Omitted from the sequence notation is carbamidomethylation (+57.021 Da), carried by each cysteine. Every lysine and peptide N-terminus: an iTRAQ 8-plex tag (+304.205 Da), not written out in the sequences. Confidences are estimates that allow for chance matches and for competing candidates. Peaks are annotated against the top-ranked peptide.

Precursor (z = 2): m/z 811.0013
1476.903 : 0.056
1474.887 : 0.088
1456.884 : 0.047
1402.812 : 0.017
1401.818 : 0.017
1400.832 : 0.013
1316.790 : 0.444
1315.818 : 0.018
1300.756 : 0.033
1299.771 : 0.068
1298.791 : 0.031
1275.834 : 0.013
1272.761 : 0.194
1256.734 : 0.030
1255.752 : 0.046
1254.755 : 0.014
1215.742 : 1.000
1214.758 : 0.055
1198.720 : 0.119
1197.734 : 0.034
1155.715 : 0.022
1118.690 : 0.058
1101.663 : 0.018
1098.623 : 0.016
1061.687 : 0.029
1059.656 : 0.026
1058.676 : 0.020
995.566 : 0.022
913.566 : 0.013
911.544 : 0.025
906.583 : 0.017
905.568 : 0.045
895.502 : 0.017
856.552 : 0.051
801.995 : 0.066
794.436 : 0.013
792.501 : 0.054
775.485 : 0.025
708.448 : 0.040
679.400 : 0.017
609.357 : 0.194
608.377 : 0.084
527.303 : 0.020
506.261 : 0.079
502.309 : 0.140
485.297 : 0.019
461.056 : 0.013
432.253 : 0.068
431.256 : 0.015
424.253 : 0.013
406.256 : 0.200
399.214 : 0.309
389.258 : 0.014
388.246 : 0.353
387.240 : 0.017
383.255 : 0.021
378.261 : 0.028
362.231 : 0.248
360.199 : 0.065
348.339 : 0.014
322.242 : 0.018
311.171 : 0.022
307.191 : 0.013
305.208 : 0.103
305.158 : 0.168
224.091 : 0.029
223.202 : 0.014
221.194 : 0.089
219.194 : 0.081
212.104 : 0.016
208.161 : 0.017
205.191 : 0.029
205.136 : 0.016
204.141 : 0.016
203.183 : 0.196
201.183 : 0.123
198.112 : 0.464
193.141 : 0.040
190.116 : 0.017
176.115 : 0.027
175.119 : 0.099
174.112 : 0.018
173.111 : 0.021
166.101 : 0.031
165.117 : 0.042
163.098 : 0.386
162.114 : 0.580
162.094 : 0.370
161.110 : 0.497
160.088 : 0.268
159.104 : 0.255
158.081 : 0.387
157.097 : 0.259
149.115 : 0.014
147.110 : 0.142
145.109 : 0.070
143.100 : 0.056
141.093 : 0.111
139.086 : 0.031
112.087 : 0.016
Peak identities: 175.119 (y1) | 360.199 (y3) | 792.501 (y4) | 905.568 (y5) | 1061.687 (y7) | 1118.690 (y8) | 1215.742 (y9) | 608.377 (y9²⁺) | 406.256 (b1) | 775.485 (y4-NH3) | 1101.663 (y8-NH3) | 1198.720 (y9-NH3) | 485.297 (b2-H2O) | 378.261 (a1) | 801.995 (precursor-H2O²⁺) | 112.087 (Imm-R-NH3)
Rank 1: TPGGVLKGQR
Chance of being right: 99%
Modifications: only the fixed ones
Formula: C57[13C]14H125N21[15N]2O19
Monoisotopic mass: 1619.9932 Da
Error: -3.2 ppm
Bond coverage: 7 of 9
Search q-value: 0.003
Protein match: 60S ribosomal protein L34 (PTTT1_LOCUS48742, A0A8J9SEQ3)
Measured neutral mass: 1619.988 Da

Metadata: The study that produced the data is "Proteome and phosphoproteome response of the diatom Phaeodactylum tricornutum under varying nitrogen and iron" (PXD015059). Organism: Phaeodactylum tricornutum. Recorded for this sample: material: cells. Digestion: trypsin. What were the spectra measured on? LTQ Orbitrap Velos.